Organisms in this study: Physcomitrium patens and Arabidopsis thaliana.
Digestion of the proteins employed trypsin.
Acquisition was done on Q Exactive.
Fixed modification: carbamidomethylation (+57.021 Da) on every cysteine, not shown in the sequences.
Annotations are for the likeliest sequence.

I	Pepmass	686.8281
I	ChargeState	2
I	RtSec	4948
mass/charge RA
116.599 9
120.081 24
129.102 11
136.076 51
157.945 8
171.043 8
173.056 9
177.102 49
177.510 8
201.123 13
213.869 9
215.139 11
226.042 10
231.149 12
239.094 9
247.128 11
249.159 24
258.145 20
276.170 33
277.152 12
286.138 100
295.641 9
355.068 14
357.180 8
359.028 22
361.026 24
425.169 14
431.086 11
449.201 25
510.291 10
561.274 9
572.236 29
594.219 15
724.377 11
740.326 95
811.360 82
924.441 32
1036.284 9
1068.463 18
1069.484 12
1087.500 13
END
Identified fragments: 425.169 -> y3 +M[Dioxidation]DK, 572.236 -> y4 +F, 740.326 -> y6 +PA, 811.360 -> y7 +A, 924.441 -> y8 +I, 1087.500 -> y9 +Y, 173.056 -> b2 +DG, 286.138 -> b3 +L, 449.201 -> b4 +Y, 129.102 -> y1-18, 1069.484 -> y9-18, 258.145 -> a3, 249.159 -> internal LY-28, 277.152 -> internal LY, 594.219 -> internal PAFM[Dioxidation]D, 120.081 -> imm. F, 136.076 -> imm. Y
Candidates, best first:
1. DGLYIAPAFM[Dioxidation]DK (confidence 0.90)
Modified residues: dioxidation on M10
Molecular formula: C62H93N13O20S
Calculated monoisotopic mass: 1371.6381 Da
Bonds covered: 7 of 11
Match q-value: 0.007
Stretches of unproven order: D1-G2, P7-A8, M10-K12